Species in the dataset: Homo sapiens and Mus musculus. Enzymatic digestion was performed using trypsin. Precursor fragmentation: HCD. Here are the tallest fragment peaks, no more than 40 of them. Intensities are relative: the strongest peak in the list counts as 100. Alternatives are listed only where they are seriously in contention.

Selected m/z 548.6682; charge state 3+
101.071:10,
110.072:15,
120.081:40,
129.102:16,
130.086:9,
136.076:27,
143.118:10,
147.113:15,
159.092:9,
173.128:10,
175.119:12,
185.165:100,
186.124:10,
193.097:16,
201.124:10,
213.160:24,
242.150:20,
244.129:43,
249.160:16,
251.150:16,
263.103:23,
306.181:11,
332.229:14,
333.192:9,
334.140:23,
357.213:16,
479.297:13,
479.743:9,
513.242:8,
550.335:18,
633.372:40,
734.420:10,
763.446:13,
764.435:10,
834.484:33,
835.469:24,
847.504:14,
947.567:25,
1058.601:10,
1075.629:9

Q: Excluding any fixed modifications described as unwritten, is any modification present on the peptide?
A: Yes - carbamidomethylation on K14.

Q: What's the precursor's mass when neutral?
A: Neutral mass: 1642.983 Da; formula: (m/z − 1.00728) × 3.

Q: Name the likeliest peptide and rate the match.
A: VISGVLQLGNIAFK[+57.0215]K (90%)

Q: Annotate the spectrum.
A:
- immonium Q, 101.071
- immonium F, 120.081
- y1-H2O, 129.102
- y1-NH3, 130.086
- y1, 147.113
- internal IS-CO, 173.128
- a2, 185.165
- internal IS, 201.124
- b2, 213.160
- internal LQ, 242.150
- internal SGV, 244.129
- y2, 332.229
- internal FK[+57.0215], 333.192
- b4, 357.213
- y3, 479.297
- y4, 550.335
- y7, 834.484
- y8, 947.567
- y9-NH3, 1058.601
- y9, 1075.629

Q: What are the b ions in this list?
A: b2 and b4.

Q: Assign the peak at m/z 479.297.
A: m/z 479.297 is y3: the last 3 residues (FKK), charge 1+.

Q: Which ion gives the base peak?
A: At m/z 185.165 the ion is a2, which denotes the first 2 residues (VI), charge 1+, minus CO.

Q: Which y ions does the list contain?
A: y1, y2, y3, y4, y7, y8 and y9.